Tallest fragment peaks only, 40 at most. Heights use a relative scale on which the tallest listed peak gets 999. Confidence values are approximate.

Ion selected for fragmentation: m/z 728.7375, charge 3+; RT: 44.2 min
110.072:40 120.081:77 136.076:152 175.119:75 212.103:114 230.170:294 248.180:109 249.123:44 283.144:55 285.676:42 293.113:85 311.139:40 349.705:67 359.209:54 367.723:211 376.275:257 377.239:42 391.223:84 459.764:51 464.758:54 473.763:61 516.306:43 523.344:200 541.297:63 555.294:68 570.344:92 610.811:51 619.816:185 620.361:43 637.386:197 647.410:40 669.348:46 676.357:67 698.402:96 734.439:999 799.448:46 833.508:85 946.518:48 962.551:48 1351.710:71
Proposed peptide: IPDK(tmt)QTFYEVPNFK(tmt), 90%
Modifications: a TMT 6/10/11-plex tag on K4 and a TMT 6/10/11-plex tag on K14; Monoisotopic mass: 2183.2032 Da; Error: -5.7 ppm; Share of listed intensity explained: 75%; Cleavages seen: 6 of 13; Source protein: Cryptocyanin (A0A0A6ZD98); Residues: 647-660; Measured neutral mass: 2183.191 Da; Residues the ladder does not order: I1-Y8
Labelled peaks: 734.439 (y4+); 230.170 (tag ion); 376.275 (y1+); 367.723 (y4++); 523.344 (y2+); 637.386 (y3+); 136.076 (Imm-Y); 212.103 (internal PN); 698.402 (internal PDK(tmt)Q); 570.344 (internal PDK(tmt)); 293.113 (internal YE); 833.508 (y5+); 120.081 (Imm-F); 1351.710 (b9+); 676.357 (b9++); 283.144 (internal FY-CO); 359.209 (y4-NH3++); 946.518 (internal PDK(tmt)QTF); 962.551 (y6+); 799.448 (internal PDK(tmt)QT); 249.123 (internal TF); 620.361 (y3-NH3+); 311.139 (internal FY)

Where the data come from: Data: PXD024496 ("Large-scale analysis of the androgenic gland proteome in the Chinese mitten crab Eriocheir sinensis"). The biological source of the sample is Eriocheir sinensis. Recorded for this sample: material: androgenic gland. Proteins were digested with trypsin. How were the spectra acquired? On Q Exactive HF, using HCD.